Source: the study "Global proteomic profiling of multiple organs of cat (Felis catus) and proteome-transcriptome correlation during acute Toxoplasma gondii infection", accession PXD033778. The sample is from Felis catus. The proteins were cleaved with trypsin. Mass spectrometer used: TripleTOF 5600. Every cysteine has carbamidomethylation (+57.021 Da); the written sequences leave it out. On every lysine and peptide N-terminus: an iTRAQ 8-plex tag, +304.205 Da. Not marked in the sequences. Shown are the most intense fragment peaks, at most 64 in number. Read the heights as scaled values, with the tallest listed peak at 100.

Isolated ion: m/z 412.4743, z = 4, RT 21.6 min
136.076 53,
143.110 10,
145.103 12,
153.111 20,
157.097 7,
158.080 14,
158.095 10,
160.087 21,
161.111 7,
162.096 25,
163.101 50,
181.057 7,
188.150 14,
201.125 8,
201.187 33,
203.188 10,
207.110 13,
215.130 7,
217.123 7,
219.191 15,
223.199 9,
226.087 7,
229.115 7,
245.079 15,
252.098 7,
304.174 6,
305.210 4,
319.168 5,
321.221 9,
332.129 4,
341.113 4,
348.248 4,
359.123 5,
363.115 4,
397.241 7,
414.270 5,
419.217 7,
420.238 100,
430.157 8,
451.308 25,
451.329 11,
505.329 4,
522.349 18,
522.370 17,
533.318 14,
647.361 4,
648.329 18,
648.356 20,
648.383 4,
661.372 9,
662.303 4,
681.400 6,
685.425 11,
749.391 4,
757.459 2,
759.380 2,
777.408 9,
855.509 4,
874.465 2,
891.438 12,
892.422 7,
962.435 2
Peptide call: DIDENAYAK (0.99)
Elemental formula: C58[13C]14H115N17[15N]2O24
Monoisotopic mass: 1645.8773 Da
Precursor mass error: -5.6 ppm
Bond coverage: 7 of 8
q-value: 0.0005
Source protein: 26S proteasome non-ATPase regulatory subunit 2 (PSMD2, A0ABI7YN53)
Location: 220-228
Species: Felis catus
Precursor neutral mass: 1645.868 Da
Order taken from the database: A8-K9
Peak labels:
136.076 53 [imm(Y)],
143.110 10 [?],
145.103 12 [?],
153.111 20 [?],
157.097 7 [?],
158.080 14 [?],
158.095 10 [?],
160.087 21 [?],
161.111 7 [?],
162.096 25 [?],
163.101 50 [?],
181.057 7 [?],
188.150 14 [?],
201.125 8 [?],
201.187 33 [?],
203.188 10 [?],
207.110 13 [?],
215.130 7 [?],
217.123 7 [?],
219.191 15 [?],
223.199 9 [?],
226.087 7 [?],
229.115 7 [?],
245.079 15 [?],
252.098 7 [?],
304.174 6 [?],
305.210 4 [?],
319.168 5 [?],
321.221 9 [?],
332.129 4 [?],
341.113 4 [internal-DEN-H2O],
348.248 4 [?],
359.123 5 [internal-DEN],
363.115 4 [?],
397.241 7 [?],
414.270 5 [?],
419.217 7 [?],
420.238 100 [b1],
430.157 8 [internal-DENA],
451.308 25 [?],
451.329 11 [?],
505.329 4 [a2],
522.349 18 [y2],
522.370 17 [?],
533.318 14 [b2],
647.361 4 [?],
648.329 18 [?],
648.356 20 [b3],
648.383 4 [?],
661.372 9 [?],
662.303 4 [?],
681.400 6 [?],
685.425 11 [y3],
749.391 4 [?],
757.459 2 [?],
759.380 2 [b4-H2O],
777.408 9 [b4],
855.509 4 [?],
874.465 2 [?],
891.438 12 [b5],
892.422 7 [?],
962.435 2 [?]